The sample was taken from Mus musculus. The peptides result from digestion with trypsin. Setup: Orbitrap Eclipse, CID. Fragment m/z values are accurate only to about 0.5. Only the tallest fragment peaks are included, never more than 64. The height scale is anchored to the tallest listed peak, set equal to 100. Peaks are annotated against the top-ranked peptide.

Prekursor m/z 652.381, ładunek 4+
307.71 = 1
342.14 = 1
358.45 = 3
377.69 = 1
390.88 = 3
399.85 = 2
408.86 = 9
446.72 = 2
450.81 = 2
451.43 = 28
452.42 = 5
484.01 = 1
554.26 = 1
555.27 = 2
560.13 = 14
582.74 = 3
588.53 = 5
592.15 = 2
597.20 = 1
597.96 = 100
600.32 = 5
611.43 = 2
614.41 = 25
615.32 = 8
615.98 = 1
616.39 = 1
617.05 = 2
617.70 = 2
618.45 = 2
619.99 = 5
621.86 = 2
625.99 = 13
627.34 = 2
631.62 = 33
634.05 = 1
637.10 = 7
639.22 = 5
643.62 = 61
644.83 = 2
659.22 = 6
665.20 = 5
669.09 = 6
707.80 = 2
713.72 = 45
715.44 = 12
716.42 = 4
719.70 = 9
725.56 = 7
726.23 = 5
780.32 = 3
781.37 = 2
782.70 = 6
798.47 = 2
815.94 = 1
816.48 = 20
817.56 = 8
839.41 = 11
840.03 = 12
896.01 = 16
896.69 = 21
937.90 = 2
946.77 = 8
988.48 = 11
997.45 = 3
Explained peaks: 358.45: y_3^2 | 408.86: y_4^2 | 451.43: y_1 | 452.42: y_1+i | 611.43: b_5^2 | 614.41: y_2 | 615.32: y_2+i | 669.09: b_6^2 | 715.44: y_3 | 716.42: y_3+i | 725.56: b_7^2 | 782.70: b_8^2 | 816.48: y_4 | 817.56: y_4+i | 839.41: b_9^2 | 896.01: b_10^2 | 946.77: b_11^2 | 988.48: b_12-18^2 or b_12-17^2
Candidates: {"(tmtpro)-NK(tmtpro)QELDINNITTYK(tmtpro)": 0.99}
Calculated monoisotopic mass: 2605.4897 Da
Bond coverage: 9 of 13
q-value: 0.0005
Source protein: Calbindin (Calb1, P12658)